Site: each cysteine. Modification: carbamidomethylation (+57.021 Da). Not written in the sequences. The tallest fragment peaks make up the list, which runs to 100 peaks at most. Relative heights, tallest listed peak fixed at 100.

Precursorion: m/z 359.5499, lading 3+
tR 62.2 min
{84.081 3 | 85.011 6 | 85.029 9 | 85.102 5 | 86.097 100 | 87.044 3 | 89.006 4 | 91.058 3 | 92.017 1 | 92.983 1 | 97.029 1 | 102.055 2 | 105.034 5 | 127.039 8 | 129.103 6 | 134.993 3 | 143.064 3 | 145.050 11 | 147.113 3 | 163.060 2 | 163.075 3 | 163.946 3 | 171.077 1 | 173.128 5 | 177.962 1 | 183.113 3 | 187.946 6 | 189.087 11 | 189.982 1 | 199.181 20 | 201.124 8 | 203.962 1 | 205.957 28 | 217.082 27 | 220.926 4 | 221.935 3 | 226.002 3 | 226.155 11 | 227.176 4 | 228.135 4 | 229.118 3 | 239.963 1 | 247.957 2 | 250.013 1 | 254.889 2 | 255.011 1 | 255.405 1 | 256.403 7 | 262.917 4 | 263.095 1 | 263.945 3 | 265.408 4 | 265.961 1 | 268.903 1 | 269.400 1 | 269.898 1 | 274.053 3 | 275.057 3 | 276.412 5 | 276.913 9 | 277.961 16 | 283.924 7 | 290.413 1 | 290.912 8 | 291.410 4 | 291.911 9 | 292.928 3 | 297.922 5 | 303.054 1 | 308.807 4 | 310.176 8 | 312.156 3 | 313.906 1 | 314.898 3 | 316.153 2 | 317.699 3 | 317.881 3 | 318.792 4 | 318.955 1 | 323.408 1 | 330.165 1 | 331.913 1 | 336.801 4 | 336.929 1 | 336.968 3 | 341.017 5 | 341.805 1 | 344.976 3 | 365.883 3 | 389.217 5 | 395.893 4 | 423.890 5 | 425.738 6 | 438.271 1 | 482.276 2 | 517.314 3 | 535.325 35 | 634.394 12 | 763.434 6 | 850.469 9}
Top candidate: LLSEVPKYK (99%)
PTMs: none | Precursor error: +0.1 ppm | Backbone bonds with an ion: 8 of 8 | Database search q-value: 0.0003 | Organism: Trypanosoma cruzi
Fragment ions: 84.081 [immonium K-NH3] | 86.097 [immonium L/I] | 102.055 [immonium E] | 129.103 [y1-H2O] | 147.113 [y1] | 199.181 [a2] | 227.176 [b2] | 310.176 [y2] | 312.156 [int. LSE-H2O] | 316.153 [int. SEV] | 317.699 [y5++] | 330.165 [int. LSE] | 389.217 [int. PKY] | 425.738 [y7++] | 438.271 [y3] | 482.276 [y8++] | 517.314 [y4-H2O] | 535.325 [y4] | 634.394 [y5] | 763.434 [y6] | 850.469 [y7]

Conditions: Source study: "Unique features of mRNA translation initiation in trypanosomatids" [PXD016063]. The study's record names Leishmania tarentolae and Trypanosoma cruzi strain CL Brener. Proteins precipitated with ammonium acetate in methanol, trypsin digested, analysed by nanoLC-MS/MS on a Q Exactive Plus with EASY-nLC 1000. Proteins were digested with trypsin.